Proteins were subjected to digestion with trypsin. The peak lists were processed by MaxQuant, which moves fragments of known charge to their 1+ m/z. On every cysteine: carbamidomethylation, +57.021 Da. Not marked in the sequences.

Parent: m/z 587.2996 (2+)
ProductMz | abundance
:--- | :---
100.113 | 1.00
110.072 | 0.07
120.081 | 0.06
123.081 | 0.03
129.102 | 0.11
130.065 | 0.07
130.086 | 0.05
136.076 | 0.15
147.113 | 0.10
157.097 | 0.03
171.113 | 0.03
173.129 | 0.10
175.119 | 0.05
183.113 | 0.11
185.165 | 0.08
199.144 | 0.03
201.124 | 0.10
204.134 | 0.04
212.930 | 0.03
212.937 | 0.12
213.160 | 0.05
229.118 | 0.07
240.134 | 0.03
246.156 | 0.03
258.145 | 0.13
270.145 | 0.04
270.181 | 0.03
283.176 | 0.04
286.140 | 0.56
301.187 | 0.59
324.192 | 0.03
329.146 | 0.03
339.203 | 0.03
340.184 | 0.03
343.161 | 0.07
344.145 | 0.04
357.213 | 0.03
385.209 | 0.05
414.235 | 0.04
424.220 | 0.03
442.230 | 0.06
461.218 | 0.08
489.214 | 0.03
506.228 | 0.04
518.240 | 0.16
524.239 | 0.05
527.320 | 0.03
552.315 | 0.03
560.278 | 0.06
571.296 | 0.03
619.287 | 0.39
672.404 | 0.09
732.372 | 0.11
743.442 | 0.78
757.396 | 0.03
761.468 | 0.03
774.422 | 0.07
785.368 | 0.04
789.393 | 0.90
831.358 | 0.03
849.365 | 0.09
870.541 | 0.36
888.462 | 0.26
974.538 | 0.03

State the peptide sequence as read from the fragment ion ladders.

Precursor (2+) at m/z 587.2996: neutral mass 1172.585 Da.

y series | from C-terminus | start H2O + H+ (19.018):
y1 147.113: +128.095 = K
y2 204.134: +57.021 = G
y3 301.187: +97.053 = P
y4 461.218: +160.031 = C(+57.02)
y5 518.240: +57.022 = G
y6 619.287: +101.047 = T
y7 732.372: +113.085 = L/I
y8 789.393: +57.021 = G
y9 888.462: +99.069 = V
End of the y ladder to MH+: 285.13 = a mass that would fit E + R, or V + W

Reading the b ions from the N-terminus, with a proton (1.007) as the start:
b? 286.140: +285.133 = a mass that would fit E + R, or V + W
b? 385.209: +99.069 = V
b? 442.230: +57.021 = G

Sequence with mass gaps: <285.133>VGLTGCPGK. L stands for leucine or isoleucine, which have the same mass.

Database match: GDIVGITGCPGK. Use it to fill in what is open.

285.133: GDI, 285.132 by calculation
Its calculated mass is 1172.586 Da, and the precursor gives 1172.585.

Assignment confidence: very strong, 99%
Marked peaks: 789.39 = y_8, 301.19 = y_3, 286.14 = b_3, 619.29 = y_6, 888.46 = y_9, 518.24 = y_5, 258.15 = a_3, 732.37 = y_7, 129.10 = y_1-H2O, 147.11 = y_1, 201.12 = internal DI-CO, 185.17 = internal IV-CO, 461.22 = y_4, 229.12 = internal DI, 442.23 = b_5, 130.09 = y_1-NH3, 213.16 = internal IV, 385.21 = b_4, 204.13 = y_2, 283.18 = y_3-H2O, 414.24 = a_5, 357.21 = a_4, 270.18 = internal IVG, 157.10 = internal VG, 424.22 = b_5-H2O, 171.11 = internal GI